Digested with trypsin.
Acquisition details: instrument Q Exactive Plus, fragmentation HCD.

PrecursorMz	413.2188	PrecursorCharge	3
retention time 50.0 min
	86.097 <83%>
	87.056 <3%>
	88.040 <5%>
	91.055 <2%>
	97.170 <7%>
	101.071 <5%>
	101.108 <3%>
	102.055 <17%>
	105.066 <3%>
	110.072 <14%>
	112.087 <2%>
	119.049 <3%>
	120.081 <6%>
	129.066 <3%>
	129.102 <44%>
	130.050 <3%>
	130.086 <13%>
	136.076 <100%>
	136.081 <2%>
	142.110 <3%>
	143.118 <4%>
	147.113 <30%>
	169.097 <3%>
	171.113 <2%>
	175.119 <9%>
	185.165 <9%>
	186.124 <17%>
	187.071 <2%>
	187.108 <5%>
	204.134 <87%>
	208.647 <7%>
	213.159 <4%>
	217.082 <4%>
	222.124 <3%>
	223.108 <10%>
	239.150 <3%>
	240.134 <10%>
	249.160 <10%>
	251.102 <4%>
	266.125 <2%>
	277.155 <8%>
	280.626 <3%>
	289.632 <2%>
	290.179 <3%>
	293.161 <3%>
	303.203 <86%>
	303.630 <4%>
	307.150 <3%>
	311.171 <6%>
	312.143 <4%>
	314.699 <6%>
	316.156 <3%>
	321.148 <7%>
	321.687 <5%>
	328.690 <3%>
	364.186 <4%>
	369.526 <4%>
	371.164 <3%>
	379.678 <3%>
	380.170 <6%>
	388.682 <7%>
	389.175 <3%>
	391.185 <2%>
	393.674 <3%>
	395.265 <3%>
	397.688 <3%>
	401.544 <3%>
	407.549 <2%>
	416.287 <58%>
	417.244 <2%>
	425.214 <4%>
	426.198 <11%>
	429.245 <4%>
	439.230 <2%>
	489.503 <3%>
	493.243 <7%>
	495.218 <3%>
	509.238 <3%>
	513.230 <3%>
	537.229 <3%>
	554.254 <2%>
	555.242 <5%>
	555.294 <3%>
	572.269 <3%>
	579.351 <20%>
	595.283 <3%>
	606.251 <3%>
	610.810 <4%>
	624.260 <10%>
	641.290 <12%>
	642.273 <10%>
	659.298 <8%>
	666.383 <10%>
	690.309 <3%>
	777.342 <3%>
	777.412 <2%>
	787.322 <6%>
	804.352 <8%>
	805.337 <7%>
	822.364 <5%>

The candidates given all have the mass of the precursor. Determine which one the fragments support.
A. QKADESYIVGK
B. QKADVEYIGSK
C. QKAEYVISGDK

Pick A, QKADESYIVGK. b and y ion matches: 12 for A, 2 for B and 2 for C.

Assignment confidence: 0.99
Ions assigned: {"147.11": "y1", "204.13": "y2", "303.20": "y3", "416.29": "y4", "208.65": "y4^2", "579.35": "y5", "290.18": "y5^2", "666.38": "y6", "555.29": "y10^2", "572.27": "b5", "659.30": "b6", "822.36": "b7", "129.10": "y1-H2O", "130.09": "y1-NH3", "186.12": "y2-H2O", "187.11": "y2-NH3", "777.41": "y7-H2O", "239.15": "b2-H2O", "240.13": "b2-NH3", "120.08": "b2-H2O^2", "311.17": "b3-NH3", "425.21": "b4-H2O", "426.20": "b4-NH3", "554.25": "b5-H2O", "555.24": "b5-NH3", "641.29": "b6-H2O", "642.27": "b6-NH3", "321.15": "b6-H2O^2", "804.35": "b7-H2O", "805.34": "b7-NH3", "101.07": "a1", "185.17": "int. IV-CO", "187.07": "int. AD", "213.16": "int. IV", "217.08": "int. ES", "223.11": "int. SY-CO", "249.16": "int. YI-CO", "251.10": "int. SY", "277.16": "int. YI", "364.19": "int. SYI", "86.10": "immonium L/I", "88.04": "immonium D", "101.11": "immonium K", "102.06": "immonium E", "136.08": "immonium Y"}